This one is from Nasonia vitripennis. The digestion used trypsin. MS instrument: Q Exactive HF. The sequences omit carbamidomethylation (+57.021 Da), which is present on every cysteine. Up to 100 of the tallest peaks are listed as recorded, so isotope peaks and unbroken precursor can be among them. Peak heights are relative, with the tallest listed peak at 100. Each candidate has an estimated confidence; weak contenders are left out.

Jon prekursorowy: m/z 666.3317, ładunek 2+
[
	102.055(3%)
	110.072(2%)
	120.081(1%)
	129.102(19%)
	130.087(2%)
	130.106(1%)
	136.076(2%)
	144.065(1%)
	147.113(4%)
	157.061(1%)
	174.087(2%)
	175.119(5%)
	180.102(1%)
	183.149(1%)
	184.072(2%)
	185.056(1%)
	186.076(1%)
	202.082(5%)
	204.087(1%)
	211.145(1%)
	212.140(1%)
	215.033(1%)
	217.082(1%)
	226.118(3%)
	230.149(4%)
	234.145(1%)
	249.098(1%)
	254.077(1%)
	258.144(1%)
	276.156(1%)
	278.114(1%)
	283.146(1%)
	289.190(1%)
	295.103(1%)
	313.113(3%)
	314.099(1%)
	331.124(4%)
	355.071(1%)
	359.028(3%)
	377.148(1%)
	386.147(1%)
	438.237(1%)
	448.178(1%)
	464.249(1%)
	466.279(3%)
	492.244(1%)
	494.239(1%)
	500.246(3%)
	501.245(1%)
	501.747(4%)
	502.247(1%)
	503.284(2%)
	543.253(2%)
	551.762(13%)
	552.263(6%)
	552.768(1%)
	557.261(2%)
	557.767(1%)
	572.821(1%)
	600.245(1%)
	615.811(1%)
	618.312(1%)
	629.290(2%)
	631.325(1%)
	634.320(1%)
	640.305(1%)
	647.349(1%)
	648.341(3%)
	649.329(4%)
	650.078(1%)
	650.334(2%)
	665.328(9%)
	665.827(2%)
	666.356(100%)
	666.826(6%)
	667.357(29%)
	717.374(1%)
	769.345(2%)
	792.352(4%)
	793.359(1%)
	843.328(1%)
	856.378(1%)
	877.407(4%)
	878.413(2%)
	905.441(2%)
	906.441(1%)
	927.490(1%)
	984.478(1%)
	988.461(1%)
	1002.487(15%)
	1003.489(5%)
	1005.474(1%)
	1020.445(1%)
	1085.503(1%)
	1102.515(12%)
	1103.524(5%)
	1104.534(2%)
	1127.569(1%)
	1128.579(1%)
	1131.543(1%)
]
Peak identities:
m/z 102.055: immonium E
m/z 129.102: y_1-18
m/z 130.087: y_1-17
m/z 130.106: y_1-18 iso1
m/z 147.113: y_1
m/z 212.140: b_2-18
m/z 230.149: b_2
m/z 386.147: int PQC
m/z 438.237: b_4-17
m/z 494.239: y_8-18^2+
m/z 503.284: y_4
m/z 543.253: y_9-17^2+
m/z 551.762: y_9^2+
m/z 552.263: y_9^2+ iso1
m/z 552.768: y_9^2+ iso2
m/z 600.245: int PQCVD
m/z 615.811: y_10^2+
m/z 618.312: y_5
m/z 717.374: y_6
m/z 877.407: y_7
m/z 878.413: y_7 iso1
m/z 1005.474: y_8
m/z 1085.503: y_9-17
m/z 1102.515: y_9
m/z 1103.524: y_9 iso1
m/z 1104.534: y_9 iso2
Sequences that fit:
* TKPQCVDENLK: 99%
Modifications: only the fixed ones | Chemical formula: C55H94N16O20S | Precursor error: -4.7 ppm | Share of listed intensity explained: 26% | Cleavages seen: 8 of 10 | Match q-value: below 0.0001 | Protein match: Ubiquitin carboxyl-terminal hydrolase (100123526, A0A7M7LMN9) | Residues: 336-346 | Organism: Nasonia vitripennis | Measured neutral mass: 1330.649 Da
Probable second peptide in the scan: NSEPLYEHESK (2+, m/z 666.81): b_2 202.082, y_2 234.145, b_3 331.124, y_4 500.246, y_5 629.290, y_6 792.352, y_7 905.441, y_8 1002.487